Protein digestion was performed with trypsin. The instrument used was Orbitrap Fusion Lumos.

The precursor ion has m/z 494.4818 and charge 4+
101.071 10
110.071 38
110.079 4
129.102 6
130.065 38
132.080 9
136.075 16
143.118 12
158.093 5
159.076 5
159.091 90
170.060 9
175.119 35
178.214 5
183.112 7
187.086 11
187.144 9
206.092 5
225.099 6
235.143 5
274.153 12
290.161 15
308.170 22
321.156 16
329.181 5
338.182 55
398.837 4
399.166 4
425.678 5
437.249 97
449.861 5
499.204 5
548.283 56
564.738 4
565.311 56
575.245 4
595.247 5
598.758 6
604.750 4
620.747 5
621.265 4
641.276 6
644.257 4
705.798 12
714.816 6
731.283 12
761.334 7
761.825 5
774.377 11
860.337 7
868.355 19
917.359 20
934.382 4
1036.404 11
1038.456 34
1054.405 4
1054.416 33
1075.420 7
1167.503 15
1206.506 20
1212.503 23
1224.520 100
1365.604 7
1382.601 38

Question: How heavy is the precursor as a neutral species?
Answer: The expression (m/z − 1.00728) × 4 evaluates to 1973.898 Da.

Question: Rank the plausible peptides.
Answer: GLHSENREDEGWQVYR
Match confidence: 99%

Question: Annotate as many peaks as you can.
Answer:
mz,ion
175.119,y1
338.182,y2
437.249,y3
565.311,y4
308.170,b3
1038.456,b9
1167.503,b10
1224.520,b11
705.798,b12²⁺
158.093,y1-NH3
321.156,y2-NH3
548.283,y4-NH3
290.161,b3-H2O
621.265,b6-NH3
575.245,b10-H2O²⁺
1206.506,b11-H2O
143.118,a2
225.099,internal-HS
101.071,imm. Q
110.071,imm. H
136.075,imm. Y
159.091,imm. W

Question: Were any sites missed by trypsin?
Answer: Count: 1. Location: after R7.